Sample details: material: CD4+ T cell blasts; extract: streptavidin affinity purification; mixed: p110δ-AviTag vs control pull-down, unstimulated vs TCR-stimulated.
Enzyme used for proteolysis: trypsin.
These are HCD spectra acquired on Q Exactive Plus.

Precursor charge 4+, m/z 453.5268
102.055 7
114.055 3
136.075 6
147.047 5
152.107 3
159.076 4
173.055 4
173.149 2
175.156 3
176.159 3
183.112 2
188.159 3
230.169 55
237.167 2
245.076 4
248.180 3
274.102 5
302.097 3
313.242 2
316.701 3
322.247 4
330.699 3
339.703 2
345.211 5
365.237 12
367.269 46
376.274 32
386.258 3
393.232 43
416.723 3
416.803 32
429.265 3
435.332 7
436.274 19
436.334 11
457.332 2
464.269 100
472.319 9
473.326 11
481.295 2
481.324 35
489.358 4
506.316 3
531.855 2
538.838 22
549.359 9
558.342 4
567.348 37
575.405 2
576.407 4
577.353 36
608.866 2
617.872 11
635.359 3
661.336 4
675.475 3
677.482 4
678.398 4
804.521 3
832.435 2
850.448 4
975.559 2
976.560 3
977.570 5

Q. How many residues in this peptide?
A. 10 amino acid residues.

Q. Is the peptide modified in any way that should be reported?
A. Yes, namely a TMT 6/10/11-plex tag on the N-terminus, a TMT 6/10/11-plex tag on K9 and a TMT 6/10/11-plex tag on K10.

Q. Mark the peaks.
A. [(376.27, "y1"), (367.27, "y2(2+)"), (416.80, "y3(2+)"), (481.32, "y4(2+)"), (538.84, "y5(2+)"), (567.35, "y6(2+)"), (617.87, "y7(2+)"), (393.23, "b1"), (464.27, "b2"), (577.35, "b3"), (678.40, "b4"), (850.45, "b6"), (472.32, "y4-H2O(2+)"), (558.34, "y6-H2O(2+)"), (608.87, "y7-H2O(2+)"), (832.44, "b6-H2O"), (365.24, "a1"), (436.27, "a2"), (549.36, "a3"), (159.08, "int(TG)"), (173.06, "int(GD)"), (245.08, "int(DE)"), (274.10, "int(TGD)"), (302.10, "int(GDE)"), (457.33, "int(VK[TMT6plex])"), (102.06, "E immonium"), (136.08, "Y immonium"), (230.17, "tag ion")]

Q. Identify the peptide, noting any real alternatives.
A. {"[TMT6plex]-YALTGDEVK[TMT6plex]K[TMT6plex]": "99%"}

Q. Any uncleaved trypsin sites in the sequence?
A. 1, after K9.

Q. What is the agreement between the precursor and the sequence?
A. The theoretical m/z is 453.5275, which gives an error of -1.5 ppm.

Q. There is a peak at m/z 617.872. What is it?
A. At m/z 617.872 the ion is y7(2+), which denotes the last 7 residues (TGDEVKK), charge 2+.